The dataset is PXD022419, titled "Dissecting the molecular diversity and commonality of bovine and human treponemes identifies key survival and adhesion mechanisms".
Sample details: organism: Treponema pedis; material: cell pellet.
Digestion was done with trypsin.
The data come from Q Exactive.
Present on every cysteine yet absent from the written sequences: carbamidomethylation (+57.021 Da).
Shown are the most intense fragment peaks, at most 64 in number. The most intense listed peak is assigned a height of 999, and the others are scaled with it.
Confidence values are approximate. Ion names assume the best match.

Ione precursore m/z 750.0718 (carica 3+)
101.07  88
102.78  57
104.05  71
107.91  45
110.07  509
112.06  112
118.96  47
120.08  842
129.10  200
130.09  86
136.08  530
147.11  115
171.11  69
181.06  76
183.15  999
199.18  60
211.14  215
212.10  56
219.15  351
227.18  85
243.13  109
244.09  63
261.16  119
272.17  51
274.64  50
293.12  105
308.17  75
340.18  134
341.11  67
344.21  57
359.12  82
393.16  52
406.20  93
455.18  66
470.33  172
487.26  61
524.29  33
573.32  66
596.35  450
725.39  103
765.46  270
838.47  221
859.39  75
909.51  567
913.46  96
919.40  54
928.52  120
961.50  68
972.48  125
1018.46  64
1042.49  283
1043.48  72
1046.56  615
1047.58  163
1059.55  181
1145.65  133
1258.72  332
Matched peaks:
ion	m/z
y2+ +PR	272.17
y5+ +PNL	596.35
y6+ +E	725.39
y7+ +I	838.47
y8+ +A	909.51
y9+ +H	1046.56
y10+ +V	1145.65
y10++	573.32
y11+ +L	1258.72
b2+ +QD	244.09
b3+ +D	359.12
b3-H2O+	341.11
b4-NH3+	455.18
b7-H2O+	859.39
b8-H2O+	972.48
a1+	101.07
internal LP-CO	183.15
internal LI-CO	199.18
internal LP	211.14
internal PN	212.10
internal LI	227.18
internal EL	243.13
internal VHA	308.17
internal IEP	340.18
internal LYE	406.20
Imm-H	110.07
Imm-Y	136.08
Plausible peptides:
  QDDLYELILVHAIEPNLPR: confident, 99%
PTMs: none
Calculated mass: 2247.1899 Da
Mass error: +1.6 ppm
Cleavages seen: 10 of 18
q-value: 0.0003
From protein: tRNA synthetase, class II (TPE_0416, S5ZK22)
Protein positions: 197-215